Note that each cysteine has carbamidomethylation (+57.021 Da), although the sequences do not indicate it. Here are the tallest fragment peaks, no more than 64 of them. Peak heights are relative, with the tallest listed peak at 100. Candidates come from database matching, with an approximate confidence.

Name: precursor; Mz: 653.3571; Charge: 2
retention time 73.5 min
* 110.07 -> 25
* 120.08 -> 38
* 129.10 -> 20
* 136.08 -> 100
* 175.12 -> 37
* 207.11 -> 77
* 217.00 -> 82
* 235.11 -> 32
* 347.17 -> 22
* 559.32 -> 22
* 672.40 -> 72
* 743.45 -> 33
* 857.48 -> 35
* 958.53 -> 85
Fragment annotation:
175.12  y1 +R
347.17  y3 +GD
559.32  y5 +VI
672.40  y6 +L
743.45  y7 +A
857.48  y8 +N
958.53  y9 +T
235.11  b2 +YA
207.11  a2
136.08  imm(Y)
Proposed peptide: YALTNALVIGDR
Assignment confidence: 90%
Alternatives: none found
Modifications: none
Molecular formula: C58H96N16O18
Calculated monoisotopic mass: 1304.7089 Da
Matched intensity: 76%
Backbone bonds with an ion: 8 of 11
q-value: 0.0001
Protein: Hydrolase (SMU_1278c, Q8DTQ1)
Residues: 150-161
Measured neutral mass: 1304.700 Da
Stretches of unproven order: Y1-A2, V8-I9, G10-D11

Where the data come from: Material from Streptococcus mutans serotype C was analysed. The sample: material: cytoplasmic membrane; medium: Terleckyj defined medium; genotype: sfp deletion. Proteins were cut into peptides with trypsin. What were the spectra measured on? Q Exactive HF.